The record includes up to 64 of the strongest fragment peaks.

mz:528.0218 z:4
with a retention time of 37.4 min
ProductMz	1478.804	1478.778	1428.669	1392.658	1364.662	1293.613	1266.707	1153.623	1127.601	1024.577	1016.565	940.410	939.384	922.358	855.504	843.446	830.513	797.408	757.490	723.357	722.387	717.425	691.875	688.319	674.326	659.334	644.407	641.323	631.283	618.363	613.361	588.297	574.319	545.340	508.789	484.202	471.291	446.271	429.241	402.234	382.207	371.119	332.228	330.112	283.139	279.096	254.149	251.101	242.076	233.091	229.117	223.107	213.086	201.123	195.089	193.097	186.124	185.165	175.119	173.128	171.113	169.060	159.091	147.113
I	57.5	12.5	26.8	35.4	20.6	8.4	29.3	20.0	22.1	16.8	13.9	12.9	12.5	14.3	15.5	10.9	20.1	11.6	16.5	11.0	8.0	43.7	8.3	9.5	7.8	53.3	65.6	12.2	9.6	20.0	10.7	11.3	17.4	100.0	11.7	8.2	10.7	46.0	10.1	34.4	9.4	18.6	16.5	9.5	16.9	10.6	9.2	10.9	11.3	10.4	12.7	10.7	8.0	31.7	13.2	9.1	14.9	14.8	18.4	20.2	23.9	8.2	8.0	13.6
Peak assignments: 175.119 y1, 618.363 y5, 717.425 y6, 830.513 y7, 1024.577 y9, 1153.623 y10, 1266.707 y11, 1478.804 y13, 171.113 b2, 631.283 b6, 1392.658 b13, 688.319 b13-NH3^2, 1364.662 a13
Proposed peptides: {"AVQAM[+15.9949]NPDLEGHIVSLKDR": "strong, 90%"}
Formula: C89H149N27O30S | Bond coverage: 9 of 18 | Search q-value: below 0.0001 | Species: Sordaria macrospora | Precursor neutral mass: 2108.058 Da | Residues whose order the peaks leave open: A1-V2, Q3-N6, P7-D8, G11-H12, S15-D18
Probably mixed in: GHFGPLNTVAADPTGK [z=3] - 147.113 y1, 195.089 b2, 402.234 y4, 588.297 y6, 659.334 y7, 723.357 b7

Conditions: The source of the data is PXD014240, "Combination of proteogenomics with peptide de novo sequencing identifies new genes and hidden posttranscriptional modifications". The sample was prepared from Sordaria macrospora. The sample: strain: R19027 (wild type); genotype: wild type; genome: PRJNA391581; material: mycelium; time: 7 days; medium: BMM liquid medium; method: trypsin digestion, pH 8. Proteins were subjected to digestion with trypsin.